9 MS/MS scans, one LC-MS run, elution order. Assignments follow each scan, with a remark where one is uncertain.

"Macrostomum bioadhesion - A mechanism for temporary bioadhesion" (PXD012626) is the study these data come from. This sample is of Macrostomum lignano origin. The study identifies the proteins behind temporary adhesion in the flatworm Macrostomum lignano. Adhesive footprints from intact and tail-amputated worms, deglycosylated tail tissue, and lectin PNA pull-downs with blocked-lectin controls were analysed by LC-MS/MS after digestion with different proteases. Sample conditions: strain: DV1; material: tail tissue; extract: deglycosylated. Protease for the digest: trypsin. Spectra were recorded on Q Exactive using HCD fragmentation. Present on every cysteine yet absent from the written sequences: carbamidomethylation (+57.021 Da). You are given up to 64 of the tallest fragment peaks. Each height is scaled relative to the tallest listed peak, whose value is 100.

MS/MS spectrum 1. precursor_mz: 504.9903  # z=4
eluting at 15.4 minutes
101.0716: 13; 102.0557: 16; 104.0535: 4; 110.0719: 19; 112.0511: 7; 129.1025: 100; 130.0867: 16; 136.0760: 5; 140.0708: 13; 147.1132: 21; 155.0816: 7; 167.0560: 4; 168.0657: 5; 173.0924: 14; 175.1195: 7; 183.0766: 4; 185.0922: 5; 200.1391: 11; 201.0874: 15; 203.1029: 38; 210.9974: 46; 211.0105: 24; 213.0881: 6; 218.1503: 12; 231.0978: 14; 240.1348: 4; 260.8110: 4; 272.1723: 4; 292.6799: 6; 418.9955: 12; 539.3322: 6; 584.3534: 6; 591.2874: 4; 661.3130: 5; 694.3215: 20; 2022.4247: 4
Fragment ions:
imm(Q) 101.0716
imm(E) 102.0557
y1-H2O 129.1025
y1-NH3 130.0867
y1 147.1132
y2-H2O 200.1391
a2 203.1029
b2-H2O 213.0881
y2 218.1503
b2 231.0978
y6 661.3130
y12 2+ 694.3215
Proposed sequence: TEAEAKPDQEEKNEAEAK
ID confidence: high
Lower-ranked matches: none found
Elemental formula: C82H133N23O36

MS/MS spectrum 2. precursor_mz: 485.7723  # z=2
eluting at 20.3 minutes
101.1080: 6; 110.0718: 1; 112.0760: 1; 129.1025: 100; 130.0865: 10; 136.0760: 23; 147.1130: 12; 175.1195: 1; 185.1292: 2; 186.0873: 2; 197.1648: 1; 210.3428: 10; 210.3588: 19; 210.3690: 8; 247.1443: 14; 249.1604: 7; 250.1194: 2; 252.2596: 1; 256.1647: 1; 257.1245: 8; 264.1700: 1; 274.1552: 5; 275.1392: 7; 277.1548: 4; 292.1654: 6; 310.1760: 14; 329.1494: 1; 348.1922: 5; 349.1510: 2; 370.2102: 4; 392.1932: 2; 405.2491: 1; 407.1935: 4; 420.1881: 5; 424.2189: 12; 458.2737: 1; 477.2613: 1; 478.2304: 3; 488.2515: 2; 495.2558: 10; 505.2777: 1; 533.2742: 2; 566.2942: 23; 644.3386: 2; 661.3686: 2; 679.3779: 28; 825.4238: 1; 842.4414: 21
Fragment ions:
a1 101.1080
y1-H2O 129.1025
y1-NH3 130.0865
imm(Y) 136.0760
y1 147.1130
int(IA) 185.1292
int(AN) 186.0873
int(YI-CO) 249.1604
int(IAA) 256.1647
int(AAN) 257.1245
a2 264.1700
b2-H2O 274.1552
b2-NH3 275.1392
int(YI) 277.1548
b2 292.1654
y2 310.1760
int(YIA) 348.1922
int(ANY) 349.1510
int(IAAN) 370.2102
b3 405.2491
y3-NH3 407.1935
int(AANY) 420.1881
y3 424.2189
b4-H2O 458.2737
precursor-NH3 2+ 477.2613
y4-NH3 478.2304
y4 495.2558
y5 566.2942
b6-NH3 644.3386
b6 661.3686
y6 679.3779
y7 842.4414
Proposed sequence: KYIAANYK
ID confidence: very high
Lower-ranked matches: none found
Elemental formula: C46H71N11O12

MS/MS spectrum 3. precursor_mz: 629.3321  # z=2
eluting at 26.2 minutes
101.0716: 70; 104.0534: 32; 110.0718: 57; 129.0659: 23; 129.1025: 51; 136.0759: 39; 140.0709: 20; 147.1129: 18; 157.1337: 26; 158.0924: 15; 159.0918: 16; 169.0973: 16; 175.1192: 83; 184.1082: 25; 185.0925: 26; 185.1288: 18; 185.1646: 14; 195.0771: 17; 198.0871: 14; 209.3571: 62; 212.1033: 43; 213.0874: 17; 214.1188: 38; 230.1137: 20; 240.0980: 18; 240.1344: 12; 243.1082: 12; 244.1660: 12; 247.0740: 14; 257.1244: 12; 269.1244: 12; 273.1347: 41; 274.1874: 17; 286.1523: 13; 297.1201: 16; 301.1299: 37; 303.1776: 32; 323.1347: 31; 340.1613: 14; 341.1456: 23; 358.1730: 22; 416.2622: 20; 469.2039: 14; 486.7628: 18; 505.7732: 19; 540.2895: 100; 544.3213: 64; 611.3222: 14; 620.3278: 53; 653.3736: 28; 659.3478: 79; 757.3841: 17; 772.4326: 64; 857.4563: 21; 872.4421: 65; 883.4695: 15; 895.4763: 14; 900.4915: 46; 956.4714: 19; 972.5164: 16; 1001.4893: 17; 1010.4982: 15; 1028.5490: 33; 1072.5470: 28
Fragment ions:
a1 101.0716
y1-NH3 158.0924
y1 175.1192
b2-H2O 212.1033
b2-NH3 213.0874
b2 230.1137
int(QQ) 257.1244
y2-NH3 286.1523
y2 303.1776
b3-H2O 340.1613
b3-NH3 341.1456
b3 358.1730
y3 416.2622
b4-NH3 469.2039
y8-H2O 2+ 505.7732
y4 544.3213
precursor-H2O 2+ 620.3278
y5 659.3478
y6 772.4326
y7-NH3 883.4695
y7 900.4915
y8 1028.5490
Proposed sequence: QTQQLDQLQR
ID confidence: very high
Lower-ranked matches: none found
Elemental formula: C51H88N18O19

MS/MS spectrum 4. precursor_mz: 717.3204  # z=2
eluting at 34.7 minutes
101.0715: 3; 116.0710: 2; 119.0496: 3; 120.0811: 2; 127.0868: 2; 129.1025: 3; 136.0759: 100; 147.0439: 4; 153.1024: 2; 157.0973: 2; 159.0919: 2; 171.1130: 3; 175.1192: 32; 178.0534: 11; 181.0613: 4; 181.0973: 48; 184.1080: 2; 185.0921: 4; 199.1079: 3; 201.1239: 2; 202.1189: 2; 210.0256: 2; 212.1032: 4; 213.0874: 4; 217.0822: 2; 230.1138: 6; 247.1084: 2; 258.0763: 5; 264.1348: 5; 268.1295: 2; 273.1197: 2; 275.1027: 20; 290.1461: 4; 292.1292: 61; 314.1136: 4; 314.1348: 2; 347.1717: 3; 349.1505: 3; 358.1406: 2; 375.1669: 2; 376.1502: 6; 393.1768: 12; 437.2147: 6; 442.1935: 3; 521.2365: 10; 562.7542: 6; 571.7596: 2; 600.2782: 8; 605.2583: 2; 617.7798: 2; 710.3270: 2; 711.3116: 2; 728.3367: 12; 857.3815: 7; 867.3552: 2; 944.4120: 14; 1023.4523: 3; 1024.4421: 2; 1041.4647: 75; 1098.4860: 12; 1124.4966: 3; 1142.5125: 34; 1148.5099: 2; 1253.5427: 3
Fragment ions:
imm(Q) 101.0715
imm(F) 120.0811
imm(Y) 136.0759
int(PS-CO) 157.0973
int(TP-CO) 171.1130
y1 175.1192
int(TP-H2O) 181.0973
int(PS) 185.0921
int(TP) 199.1079
int(QT-CO) 202.1189
int(QT-H2O) 212.1032
int(SE) 217.0822
int(QT) 230.1138
a2 264.1348
y2-NH3 273.1197
b2-NH3 275.1027
y2 290.1461
b2 292.1292
int(PSE) 314.1348
b3-H2O 375.1669
b3-NH3 376.1502
b3 393.1768
y3 437.2147
int(PSEQ) 442.1935
y8 2+ 521.2365
y9-H2O 2+ 562.7542
y9 2+ 571.7596
y4 600.2782
int(PSEQY) 605.2583
y5-H2O 710.3270
y5-NH3 711.3116
y5 728.3367
y6 857.3815
y7 944.4120
y8-H2O 1023.4523
y8-NH3 1024.4421
y8 1041.4647
y9-H2O 1124.4966
y9 1142.5125
y10-NH3 1253.5427
Proposed sequence: YQTPSEQYFDR
ID confidence: very high
Lower-ranked matches: none found
Elemental formula: C64H88N16O22

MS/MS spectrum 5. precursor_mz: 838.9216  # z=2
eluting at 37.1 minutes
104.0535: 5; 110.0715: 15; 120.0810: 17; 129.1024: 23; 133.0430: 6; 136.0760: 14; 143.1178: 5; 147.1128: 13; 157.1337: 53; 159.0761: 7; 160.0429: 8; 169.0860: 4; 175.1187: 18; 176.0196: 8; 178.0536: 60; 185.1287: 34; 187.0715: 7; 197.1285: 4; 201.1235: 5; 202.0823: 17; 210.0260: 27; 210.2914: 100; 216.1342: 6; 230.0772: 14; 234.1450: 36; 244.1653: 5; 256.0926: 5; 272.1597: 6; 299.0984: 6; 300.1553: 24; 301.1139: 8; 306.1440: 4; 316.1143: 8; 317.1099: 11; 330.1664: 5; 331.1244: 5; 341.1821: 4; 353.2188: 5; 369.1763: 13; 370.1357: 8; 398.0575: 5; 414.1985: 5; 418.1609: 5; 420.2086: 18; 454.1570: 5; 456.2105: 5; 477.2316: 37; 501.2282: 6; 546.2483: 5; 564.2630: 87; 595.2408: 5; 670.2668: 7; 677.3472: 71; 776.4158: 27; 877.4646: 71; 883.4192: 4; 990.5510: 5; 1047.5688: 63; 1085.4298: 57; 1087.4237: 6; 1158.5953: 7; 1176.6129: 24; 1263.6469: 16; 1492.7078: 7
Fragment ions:
y1-H2O 129.1024
y1 147.1128
a2 157.1337
int(AD-CO) 159.0761
b2 185.1287
int(AD) 187.0715
int(TV) 201.1235
int(NS) 202.0823
y2-H2O 216.1342
int(DN) 230.0772
y2 234.1450
a3 272.1597
int(DNS-H2O) 299.0984
b3 300.1553
int(ADN) 301.1139
int(DNS) 317.1099
int(NSE) 331.1244
b4 414.1985
y4 420.2086
y5 477.2316
b5 501.2282
y6-H2O 546.2483
y6 564.2630
b7-NH3 670.2668
y7 677.3472
y8 776.4158
y9 877.4646
b9-H2O 883.4192
y10 990.5510
y11 1047.5688
y12-H2O 1158.5953
y12 1176.6129
y13 1263.6469
y15 1492.7078
Proposed sequence: IADNSEGLTVLSGGESK
ID confidence: very high
Lower-ranked matches: none found
Elemental formula: C69H117N19O29

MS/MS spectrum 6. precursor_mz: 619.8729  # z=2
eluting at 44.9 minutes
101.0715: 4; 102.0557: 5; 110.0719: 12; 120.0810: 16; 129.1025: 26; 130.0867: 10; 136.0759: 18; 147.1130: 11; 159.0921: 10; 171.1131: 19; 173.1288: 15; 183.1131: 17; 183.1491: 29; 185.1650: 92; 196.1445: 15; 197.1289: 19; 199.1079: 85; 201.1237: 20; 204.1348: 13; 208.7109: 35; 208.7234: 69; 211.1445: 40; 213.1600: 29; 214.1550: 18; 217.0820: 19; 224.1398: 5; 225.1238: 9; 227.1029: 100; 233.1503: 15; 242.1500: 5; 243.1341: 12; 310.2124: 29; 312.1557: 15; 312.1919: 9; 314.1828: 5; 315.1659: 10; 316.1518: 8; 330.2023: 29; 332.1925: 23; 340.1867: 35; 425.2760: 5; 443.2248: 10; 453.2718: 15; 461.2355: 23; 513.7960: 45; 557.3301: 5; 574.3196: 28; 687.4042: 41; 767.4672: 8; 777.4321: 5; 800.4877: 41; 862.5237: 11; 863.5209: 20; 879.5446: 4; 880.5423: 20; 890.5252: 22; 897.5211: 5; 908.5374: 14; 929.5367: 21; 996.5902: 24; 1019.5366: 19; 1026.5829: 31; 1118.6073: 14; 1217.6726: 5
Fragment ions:
imm(Q) 101.0715
imm(E) 102.0557
y1-H2O 129.1025
y1-NH3 130.0867
y1 147.1130
a2 185.1650
y2 204.1348
b2 213.1600
b3 310.2124
y3-H2O 314.1828
y3-NH3 315.1659
y3 332.1925
int(PEI) 340.1867
y4-H2O 443.2248
int(PEIL) 453.2718
y4 461.2355
y9 2+ 513.7960
y5 574.3196
y6 687.4042
y7 800.4877
y8 929.5367
y9 1026.5829
Proposed sequence: IVPEILLEQGK
ID confidence: very high
Lower-ranked matches: none found
Elemental formula: C57H99N13O17

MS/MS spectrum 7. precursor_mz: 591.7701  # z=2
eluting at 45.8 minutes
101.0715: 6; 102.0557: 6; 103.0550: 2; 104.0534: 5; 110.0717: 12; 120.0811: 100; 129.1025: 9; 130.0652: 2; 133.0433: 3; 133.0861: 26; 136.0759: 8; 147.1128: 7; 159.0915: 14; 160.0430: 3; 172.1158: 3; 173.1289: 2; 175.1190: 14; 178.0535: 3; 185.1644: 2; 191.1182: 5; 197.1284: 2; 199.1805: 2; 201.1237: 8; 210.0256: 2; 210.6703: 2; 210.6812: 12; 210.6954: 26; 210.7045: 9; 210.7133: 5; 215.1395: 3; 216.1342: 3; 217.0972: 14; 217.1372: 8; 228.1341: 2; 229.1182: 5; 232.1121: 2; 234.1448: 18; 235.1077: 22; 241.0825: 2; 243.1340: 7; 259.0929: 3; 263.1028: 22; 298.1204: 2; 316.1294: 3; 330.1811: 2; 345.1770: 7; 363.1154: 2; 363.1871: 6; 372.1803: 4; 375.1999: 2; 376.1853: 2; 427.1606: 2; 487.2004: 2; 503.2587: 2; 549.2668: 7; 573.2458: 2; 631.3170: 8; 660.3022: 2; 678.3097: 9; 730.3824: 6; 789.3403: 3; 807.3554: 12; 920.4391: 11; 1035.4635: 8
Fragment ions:
imm(E) 102.0557
imm(F) 120.0811
y1-H2O 129.1025
y1 147.1128
imm(W) 159.0915
int(DL-CO) 201.1237
int(LE-CO) 215.1395
y2-H2O 216.1342
int(DL) 229.1182
y2 234.1448
a2 235.1077
int(EE-H2O) 241.0825
int(LE) 243.1340
int(EE) 259.0929
b2 263.1028
int(EW-H2O) 298.1204
int(EW) 316.1294
y3-H2O 345.1770
y3 363.1871
b3 376.1853
int(DLEE) 487.2004
y4 549.2668
y5-H2O 660.3022
y5 678.3097
y6-H2O 789.3403
y6 807.3554
y7 920.4391
y8 1035.4635
Proposed sequence: FDLEEWESK
ID confidence: very high
Lower-ranked matches: none found
Elemental formula: C54H75N11O19

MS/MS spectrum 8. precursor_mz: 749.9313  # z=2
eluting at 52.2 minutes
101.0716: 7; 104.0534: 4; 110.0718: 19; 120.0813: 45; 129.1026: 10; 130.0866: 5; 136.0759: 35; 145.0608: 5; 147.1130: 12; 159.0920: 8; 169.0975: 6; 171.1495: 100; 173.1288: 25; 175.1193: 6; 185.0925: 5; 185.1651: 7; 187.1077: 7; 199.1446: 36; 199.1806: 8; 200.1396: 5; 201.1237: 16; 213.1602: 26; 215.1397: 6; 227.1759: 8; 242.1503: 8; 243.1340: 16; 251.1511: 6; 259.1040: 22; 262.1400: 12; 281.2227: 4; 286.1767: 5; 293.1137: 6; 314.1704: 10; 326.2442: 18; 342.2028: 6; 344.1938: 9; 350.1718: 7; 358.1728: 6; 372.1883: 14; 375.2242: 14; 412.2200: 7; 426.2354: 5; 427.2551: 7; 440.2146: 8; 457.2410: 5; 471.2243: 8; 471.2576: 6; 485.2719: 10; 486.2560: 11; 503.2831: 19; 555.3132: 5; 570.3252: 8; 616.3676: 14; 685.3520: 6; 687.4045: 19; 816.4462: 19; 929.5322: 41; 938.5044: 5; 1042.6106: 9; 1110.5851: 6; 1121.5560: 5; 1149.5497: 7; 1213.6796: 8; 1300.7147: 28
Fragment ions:
imm(Q) 101.0716
y1-H2O 129.1026
y1-NH3 130.0866
int(SG) 145.0608
y1 147.1130
int(VS-H2O) 169.0975
a2 171.1495
int(VS) 187.1077
b2 199.1446
int(IL-CO) 199.1806
int(LE-CO) 215.1397
int(IL) 227.1759
int(IQ) 242.1503
int(LE) 243.1340
int(SGN) 259.1040
y2 262.1400
b3 286.1767
int(LEA) 314.1704
int(VSGN) 358.1728
int(SGNI) 372.1883
y3 375.2242
int(ILEA) 427.2551
b5-NH3 440.2146
b5 457.2410
y4-H2O 485.2719
y4-NH3 486.2560
y4 503.2831
b6 570.3252
y5 616.3676
y6 687.4045
y7 816.4462
y8 929.5322
y9 1042.6106
y11 1213.6796
y12 1300.7147
Proposed sequence: VVSGNILEAIQLDK
ID confidence: very high
Lower-ranked matches: none found
Elemental formula: C66H115N17O22

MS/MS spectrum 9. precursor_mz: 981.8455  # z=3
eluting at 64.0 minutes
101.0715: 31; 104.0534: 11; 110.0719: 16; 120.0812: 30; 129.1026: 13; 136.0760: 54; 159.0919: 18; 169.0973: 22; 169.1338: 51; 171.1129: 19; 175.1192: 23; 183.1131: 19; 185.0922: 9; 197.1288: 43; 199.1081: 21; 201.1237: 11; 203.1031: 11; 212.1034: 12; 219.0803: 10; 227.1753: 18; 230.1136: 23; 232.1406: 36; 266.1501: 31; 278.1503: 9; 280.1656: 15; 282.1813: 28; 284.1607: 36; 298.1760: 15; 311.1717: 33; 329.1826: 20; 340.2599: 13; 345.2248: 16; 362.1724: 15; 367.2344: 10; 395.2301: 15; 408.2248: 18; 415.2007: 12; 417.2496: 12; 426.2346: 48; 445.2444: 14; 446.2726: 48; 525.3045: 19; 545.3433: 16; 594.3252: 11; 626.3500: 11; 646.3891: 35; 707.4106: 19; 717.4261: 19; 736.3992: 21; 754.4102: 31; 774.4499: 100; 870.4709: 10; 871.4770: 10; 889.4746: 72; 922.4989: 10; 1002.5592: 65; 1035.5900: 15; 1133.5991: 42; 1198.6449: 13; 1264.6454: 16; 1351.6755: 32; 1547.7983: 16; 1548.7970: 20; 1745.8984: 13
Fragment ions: -
Proposed sequence: not identified